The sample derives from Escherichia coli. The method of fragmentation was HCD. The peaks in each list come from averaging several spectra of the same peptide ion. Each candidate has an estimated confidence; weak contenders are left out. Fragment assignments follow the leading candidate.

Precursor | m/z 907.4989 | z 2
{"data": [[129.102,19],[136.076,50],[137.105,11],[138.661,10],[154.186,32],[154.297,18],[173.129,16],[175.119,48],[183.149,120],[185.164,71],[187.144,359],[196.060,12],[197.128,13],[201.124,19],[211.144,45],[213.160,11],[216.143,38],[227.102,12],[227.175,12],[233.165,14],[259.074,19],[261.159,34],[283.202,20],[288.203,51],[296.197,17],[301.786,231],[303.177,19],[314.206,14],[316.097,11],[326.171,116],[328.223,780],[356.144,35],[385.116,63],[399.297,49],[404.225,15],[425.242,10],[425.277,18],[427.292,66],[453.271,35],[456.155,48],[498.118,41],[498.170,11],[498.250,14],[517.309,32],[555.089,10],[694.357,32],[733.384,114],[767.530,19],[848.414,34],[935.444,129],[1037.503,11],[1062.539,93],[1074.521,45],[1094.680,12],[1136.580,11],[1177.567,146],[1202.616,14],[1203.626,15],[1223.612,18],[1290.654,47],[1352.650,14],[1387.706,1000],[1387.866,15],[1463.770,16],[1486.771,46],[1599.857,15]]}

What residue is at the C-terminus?
Arginine (R)

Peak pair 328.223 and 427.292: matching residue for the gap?
The gap amounts to 99.069; the matching residue is valine (V) at residue mass 99.068.

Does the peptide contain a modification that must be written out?
Yes. Mods: methylation on I8.

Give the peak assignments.
175.119 (y1 +R), 303.177 (y2 +Q), 404.225 (y3 +T), 517.309 (y4 +L), 733.384 (y6 +SE), 848.414 (y7 +D), 935.444 (y8 +S), 1062.539 (y9 +I(me)), 1177.567 (y10 +D), 1290.654 (y11 +I), 1387.706 (y12 +P), 694.357 (y12²⁺), 1486.771 (y13 +V), 1599.857 (y14 +L), 328.223 (b3 +TIL), 427.292 (b4 +V), 197.128 (b2-H2O), 187.144 (a2), 399.297 (a4), 183.149 (int. PI-CO), 185.164 (int. LV-CO), 211.144 (int. PI), 213.160 (int. LV), 227.175 (int. IL), 326.171 (int. PID), 425.242 (int. VPID), 453.271 (int. PIDI(me))

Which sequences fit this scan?
1. TILVPIDI(me)SDSELTQR (99%)